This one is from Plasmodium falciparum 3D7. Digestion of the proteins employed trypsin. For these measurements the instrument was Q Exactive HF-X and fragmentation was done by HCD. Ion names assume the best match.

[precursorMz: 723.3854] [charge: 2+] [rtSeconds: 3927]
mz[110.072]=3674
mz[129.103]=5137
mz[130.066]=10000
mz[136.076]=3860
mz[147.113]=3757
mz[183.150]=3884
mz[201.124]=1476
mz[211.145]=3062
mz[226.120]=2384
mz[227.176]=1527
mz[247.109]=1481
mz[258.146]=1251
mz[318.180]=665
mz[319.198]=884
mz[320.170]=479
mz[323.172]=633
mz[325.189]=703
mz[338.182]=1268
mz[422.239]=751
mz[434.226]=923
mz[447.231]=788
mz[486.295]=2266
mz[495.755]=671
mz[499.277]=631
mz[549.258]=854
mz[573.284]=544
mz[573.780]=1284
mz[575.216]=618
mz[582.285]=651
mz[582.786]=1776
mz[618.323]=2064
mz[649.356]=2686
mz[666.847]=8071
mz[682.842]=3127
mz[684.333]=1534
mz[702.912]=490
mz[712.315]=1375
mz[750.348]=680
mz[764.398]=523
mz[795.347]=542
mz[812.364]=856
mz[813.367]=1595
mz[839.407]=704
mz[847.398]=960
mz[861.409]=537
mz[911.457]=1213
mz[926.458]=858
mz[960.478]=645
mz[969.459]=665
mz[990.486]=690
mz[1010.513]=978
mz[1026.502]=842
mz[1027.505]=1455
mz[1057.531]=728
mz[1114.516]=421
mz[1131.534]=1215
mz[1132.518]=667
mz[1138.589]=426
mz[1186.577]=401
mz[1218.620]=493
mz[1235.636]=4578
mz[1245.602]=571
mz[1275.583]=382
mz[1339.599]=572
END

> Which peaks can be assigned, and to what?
{"y1 +K": 147.113, "y4 +PIE": 486.295, "y5 +Y": 649.356, "y6 +D": 764.398, "y7 +F": 911.457, "y8 +V": 1010.513, "y9 +Q": 1138.589, "y10 +P": 1235.636, "y10^2": 618.323, "y11^2 +P": 666.847, "b2 +IP": 211.145, "b8": 960.478, "b9 +P": 1057.531, "y1-H2O": 129.103, "y2-H2O": 258.146, "y7-H2O^2": 447.231, "y10-NH3": 1218.620, "a2": 183.150, "int(PQ)": 226.120, "int(PPQ)": 323.172, "int(PQV)": 325.189, "int(PPQV)": 422.239, "int(PPQVFD)": 684.333, "int(PQVFDY)": 750.348, "Imm-Y": 136.076}

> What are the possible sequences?
1. IPPQVFDYPIEK: 0.99

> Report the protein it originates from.
Uncharacterized protein (PF3D7_0813400, C0H4U5), residues 348 to 359.

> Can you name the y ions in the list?
y1, y4, y5, y6, y7, y8, y9, y10 and y11.

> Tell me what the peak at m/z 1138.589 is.
The peak at m/z 1138.589 comes from y9, that is, the last 9 residues (QVFDYPIEK), charge 1+.

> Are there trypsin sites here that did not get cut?
The peptide contains none.